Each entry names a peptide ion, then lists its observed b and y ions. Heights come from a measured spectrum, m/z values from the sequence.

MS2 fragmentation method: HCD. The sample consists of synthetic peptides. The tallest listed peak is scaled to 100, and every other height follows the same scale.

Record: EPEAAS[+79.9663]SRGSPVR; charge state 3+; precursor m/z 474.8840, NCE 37
175.119; 100% (y1)
186.124; 4% (y3^2)
227.103; 9% (b2)
258.150; 3% (y5^2)
336.201; 5% (y6^2)
371.240; 19% (y3)
379.717; 48% (y7^2)
458.272; 8% (y4)
515.294; 47% (y5)
534.253; 8% (y10^2)

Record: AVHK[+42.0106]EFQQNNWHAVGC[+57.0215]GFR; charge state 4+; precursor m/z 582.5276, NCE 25
171.113; 3% (b2)
175.119; 3% (y1)
304.164; 12% (b5^2)
308.172; 5% (b3)
348.168; 2% (y6^2)
377.698; 24% (b6^2)
379.209; 8% (y3)
441.727; 36% (b7^2)
452.216; 11% (y8^2)
478.277; 9% (b4)
482.555; 8% (y12^3)
505.756; 15% (b8^2)
525.241; 4% (y13^3)
545.256; 21% (y9^2)
562.778; 4% (b9^2)
574.264; 51% (y14^3)
596.261; 23% (y5)
602.277; 25% (y10^2)
607.320; 50% (b5)
650.301; 3% (b16^3)
659.299; 100% (y11^2)
695.329; 22% (y6)
719.666; 8% (y17^3)
723.328; 85% (y12^2)
754.388; 32% (b6)
766.366; 20% (y7)
787.357; 19% (y13^2)
816.887; 8% (b13^2)
882.447; 14% (b7)
903.425; 16% (y8)

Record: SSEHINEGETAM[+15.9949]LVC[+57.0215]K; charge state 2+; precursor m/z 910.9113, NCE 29
147.113; 17% (y1)
307.143; 100% (y2)
406.212; 31% (y3)
441.173; 86% (b4)
519.296; 19% (y4)
554.257; 75% (b5)
578.249; 14% (b11^2)
651.767; 17% (b12^2)
666.331; 17% (y5)
668.300; 25% (b6)
708.309; 14% (b13^2)
737.368; 8% (y6)
759.358; 31% (y13^2)
797.342; 31% (b7)
823.879; 8% (y14^2)
838.416; 14% (y7)
854.364; 14% (b8)
983.406; 17% (b9)
1024.480; 25% (y9)
1084.454; 8% (b10)
1153.523; 17% (y10)
1155.491; 17% (b11)
1267.566; 50% (y11)
1302.527; 22% (b12)
1380.650; 17% (y12)
1415.611; 14% (b13)
1514.679; 17% (b14)

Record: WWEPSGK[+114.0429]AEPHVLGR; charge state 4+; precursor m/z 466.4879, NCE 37
175.119; 15% (y1)
232.140; 21% (y2)
291.180; 39% (y5^2)
339.706; 69% (y6^2)
345.224; 62% (y3)
373.166; 9% (b2)
374.212; 1% (y9^3)
422.230; 1% (y11^3)
439.746; 12% (y8^2)
444.293; 81% (y4)
454.581; 9% (y12^3)
502.208; 4% (b3)
560.815; 9% (y9^2)
581.352; 28% (y5)
589.325; 6% (y10^2)
632.841; 7% (y11^2)
678.405; 100% (y6)
681.368; 9% (y12^2)
807.447; 18% (y7)
878.484; 37% (y8)
1120.622; 2% (y9)
1177.644; 3% (y10)
1264.676; 3% (y11)